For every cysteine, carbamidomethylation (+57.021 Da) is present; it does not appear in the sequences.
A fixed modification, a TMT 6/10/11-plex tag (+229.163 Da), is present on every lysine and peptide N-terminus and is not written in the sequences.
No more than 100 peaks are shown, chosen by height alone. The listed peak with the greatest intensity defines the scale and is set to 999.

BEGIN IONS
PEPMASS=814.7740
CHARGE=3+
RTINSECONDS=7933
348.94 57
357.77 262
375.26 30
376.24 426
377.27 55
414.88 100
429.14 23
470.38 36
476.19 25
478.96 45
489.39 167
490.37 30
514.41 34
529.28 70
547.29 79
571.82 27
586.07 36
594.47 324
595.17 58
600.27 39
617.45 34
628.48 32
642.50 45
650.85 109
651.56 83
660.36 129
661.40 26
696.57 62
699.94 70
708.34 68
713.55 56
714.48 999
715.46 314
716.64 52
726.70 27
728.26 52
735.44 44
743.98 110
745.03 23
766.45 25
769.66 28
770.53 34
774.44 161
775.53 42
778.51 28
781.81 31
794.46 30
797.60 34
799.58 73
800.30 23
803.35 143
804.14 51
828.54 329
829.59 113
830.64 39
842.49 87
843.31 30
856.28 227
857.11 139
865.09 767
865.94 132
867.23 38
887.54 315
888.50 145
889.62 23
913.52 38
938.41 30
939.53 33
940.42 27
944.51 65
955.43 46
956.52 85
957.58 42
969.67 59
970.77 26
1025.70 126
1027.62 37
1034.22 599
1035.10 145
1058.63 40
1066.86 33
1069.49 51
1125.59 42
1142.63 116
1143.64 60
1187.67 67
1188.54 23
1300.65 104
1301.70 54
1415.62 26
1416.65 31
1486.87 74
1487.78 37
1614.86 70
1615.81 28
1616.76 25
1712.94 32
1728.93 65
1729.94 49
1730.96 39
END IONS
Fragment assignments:
mz,ion
376.24,y(1) +K
489.39,y(2) +I
617.45,y(3) +Q
714.48,y(4) +P
357.77,y(4)^2+
828.54,y(5) +N
414.88,y(5)^2+
956.52,y(6) +Q
1027.62,y(7) +A
1142.63,y(8) +D
571.82,y(8)^2+
628.48,y(9)^2+ +I
778.51,y(12)^2+ +GNE
476.19,b(2) +DM
547.29,b(3) +A
660.36,b(4) +L
774.44,b(5) +N
887.54,b(6) +I
944.51,b(7) +G
1058.63,b(8) +N
1187.67,b(9) +E
594.47,b(9)^2+
1300.65,b(10) +I
650.85,b(10)^2+
1415.62,b(11) +D
708.34,b(11)^2+
1486.87,b(12) +A
743.98,b(12)^2+
1614.86,b(13) +Q
1728.93,b(14) +N
865.09,b(14)^2+
913.52,b(15)^2+ +P
1034.22,b(17)^2+ +QI
1125.59,y(8)-17
529.28,b(3)-18
377.27,y(1) M+1
490.37,y(2) M+1
661.40,b(4) M+1
715.46,y(4) M+1
775.53,b(5) M+1
829.59,y(5) M+1
888.50,b(6) M+1
957.58,y(6) M+1
1143.64,y(8) M+1
1188.54,b(9) M+1
1301.70,b(10) M+1
1487.78,b(12) M+1
1615.81,b(13) M+1
1729.94,b(14) M+1
Best hit: DMALNIGNEIDAQNPQIK, 99%
Monoisotopic mass: 2441.2990 Da; Explained intensity: 72%; Protein match: Synaptosomal-associated protein 23 (SNAP23, O00161); Organism: Homo sapiens; Observed mass: 2441.300 Da

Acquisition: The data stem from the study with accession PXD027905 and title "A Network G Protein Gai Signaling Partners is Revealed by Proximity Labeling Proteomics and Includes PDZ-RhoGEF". Species sampled: Homo sapiens. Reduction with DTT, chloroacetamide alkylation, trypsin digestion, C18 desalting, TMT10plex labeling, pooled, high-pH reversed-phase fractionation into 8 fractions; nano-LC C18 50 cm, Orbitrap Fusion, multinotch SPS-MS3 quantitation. Protein digestion was performed with trypsin. Acquisition: CID on Orbitrap Fusion. Fragment tolerance: 0.5 m/z.